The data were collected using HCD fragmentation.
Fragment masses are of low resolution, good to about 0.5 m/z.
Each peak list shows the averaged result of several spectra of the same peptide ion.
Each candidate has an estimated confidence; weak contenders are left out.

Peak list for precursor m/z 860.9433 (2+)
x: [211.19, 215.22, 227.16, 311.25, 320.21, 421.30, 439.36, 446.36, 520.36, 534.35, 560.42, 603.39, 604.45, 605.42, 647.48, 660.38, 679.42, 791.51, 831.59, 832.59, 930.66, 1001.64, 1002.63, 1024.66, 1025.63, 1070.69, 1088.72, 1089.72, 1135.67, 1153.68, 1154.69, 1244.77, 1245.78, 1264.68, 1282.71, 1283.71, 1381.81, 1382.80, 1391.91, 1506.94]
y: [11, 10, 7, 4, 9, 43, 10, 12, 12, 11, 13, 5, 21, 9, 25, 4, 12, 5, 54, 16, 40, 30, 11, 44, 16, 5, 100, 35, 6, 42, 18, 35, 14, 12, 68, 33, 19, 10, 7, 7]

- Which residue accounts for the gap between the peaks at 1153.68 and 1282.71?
  Gap 129.03: glutamate (E), residue mass 129.04.

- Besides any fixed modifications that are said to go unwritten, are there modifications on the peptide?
  No, none to report.

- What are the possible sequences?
  EPLVEEYSVAASLWK
Match confidence: 0.99

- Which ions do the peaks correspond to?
  1282.71 [y11+] | 1024.66 [y9+] | 421.30 [b4-H2O+] | 1153.68 [y10+] | 1283.71 [y11+ isotope] | 604.45 [y5+] | 1381.81 [y12+] | 1154.69 [y10+ isotope] | 1025.63 [y9+ isotope] | 679.42 [b6-H2O+] | 1264.68 [y11-H2O+] | 446.36 [y3+] | 1382.80 [y12+ isotope] | 439.36 [b4+] | 605.42 [y5+ isotope] | 227.16 [b2+] | 1135.67 [y10-H2O+]

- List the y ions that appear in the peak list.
  y3, y5, y9, y10, y11 and y12.

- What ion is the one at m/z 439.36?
  You are looking at b4+ at m/z 439.36, which corresponds to the first 4 residues (EPLV), charge 1+.